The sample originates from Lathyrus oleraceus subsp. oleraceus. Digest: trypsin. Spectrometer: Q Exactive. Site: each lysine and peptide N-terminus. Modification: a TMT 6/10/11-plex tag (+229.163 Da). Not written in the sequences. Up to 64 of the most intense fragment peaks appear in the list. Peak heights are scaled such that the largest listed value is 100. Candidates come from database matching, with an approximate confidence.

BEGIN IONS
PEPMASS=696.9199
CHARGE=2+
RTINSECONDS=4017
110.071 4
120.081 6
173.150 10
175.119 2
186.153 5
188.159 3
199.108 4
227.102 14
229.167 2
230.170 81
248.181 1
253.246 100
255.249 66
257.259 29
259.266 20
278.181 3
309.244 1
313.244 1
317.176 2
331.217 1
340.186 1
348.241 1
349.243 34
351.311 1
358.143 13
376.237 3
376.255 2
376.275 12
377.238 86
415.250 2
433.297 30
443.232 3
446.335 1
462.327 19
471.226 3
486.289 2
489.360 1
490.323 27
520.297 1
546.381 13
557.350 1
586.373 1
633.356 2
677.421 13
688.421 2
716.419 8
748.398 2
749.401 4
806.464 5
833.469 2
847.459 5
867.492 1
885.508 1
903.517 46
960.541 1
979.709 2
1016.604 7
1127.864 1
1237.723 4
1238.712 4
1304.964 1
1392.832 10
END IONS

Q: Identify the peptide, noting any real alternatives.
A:
- FIPEMIGK: 0.99

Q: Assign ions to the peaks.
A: immonium F = 120.081, int. PE-CO = 199.108, int. PE = 227.102, whole tag = 230.170, int. IPE = 340.186, a1 = 349.243, int. PEM = 358.143, y1 = 376.275, b1 = 377.238, y2 = 433.297, a2 = 462.327, int. IPEM = 471.226, b2 = 490.323, y3 = 546.381, y4 = 677.421, a4 = 688.421, b4 = 716.419, y5 = 806.464, b5 = 847.459, y6-H2O = 885.508, y6 = 903.517, b6 = 960.541, y7 = 1016.604, precursor = 1392.832

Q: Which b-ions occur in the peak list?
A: b1, b2, b4, b5 and b6.